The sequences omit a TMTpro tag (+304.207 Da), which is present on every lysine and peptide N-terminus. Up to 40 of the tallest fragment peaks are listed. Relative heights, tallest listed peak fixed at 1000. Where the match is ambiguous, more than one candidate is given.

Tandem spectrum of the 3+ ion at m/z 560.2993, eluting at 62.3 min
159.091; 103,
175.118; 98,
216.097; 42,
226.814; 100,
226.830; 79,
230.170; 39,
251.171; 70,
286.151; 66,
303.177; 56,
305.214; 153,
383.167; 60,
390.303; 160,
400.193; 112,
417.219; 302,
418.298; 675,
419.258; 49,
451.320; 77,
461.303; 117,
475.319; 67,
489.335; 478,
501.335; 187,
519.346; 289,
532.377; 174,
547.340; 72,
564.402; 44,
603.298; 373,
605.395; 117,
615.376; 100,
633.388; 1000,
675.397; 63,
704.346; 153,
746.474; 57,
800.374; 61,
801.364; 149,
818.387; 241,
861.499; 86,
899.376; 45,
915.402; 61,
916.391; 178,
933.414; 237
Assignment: LTNIDNTWNQR - 99%
Elemental formula: C66[13C]7H116N20[15N]2O23; Monoisotopic mass: 1677.8759 Da; Error: +0.1 ppm; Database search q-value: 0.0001; Precursor neutral mass: 1677.876 Da; Residues the ladder does not order: none
Interpreted peaks: 159.091 = Imm-W | 175.118 = y1 | 216.097 = int. TN | 286.151 = y2-NH3 | 303.177 = y2 | 305.214 = whole tag | 390.303 = a1 | 400.193 = y3-NH3 | 417.219 = y3 | 418.298 = b1 | 501.335 = b2-H2O | 519.346 = b2 | 603.298 = y4 | 605.395 = a3 | 615.376 = b3-H2O | 633.388 = b3 | 704.346 = y5 | 746.474 = b4 | 800.374 = y6-H2O | 801.364 = y6-NH3 | 818.387 = y6 | 861.499 = b5 | 915.402 = y7-H2O | 916.391 = y7-NH3 | 933.414 = y7

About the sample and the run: Digestion enzyme: trypsin. What were the spectra measured on? Orbitrap Fusion Lumos.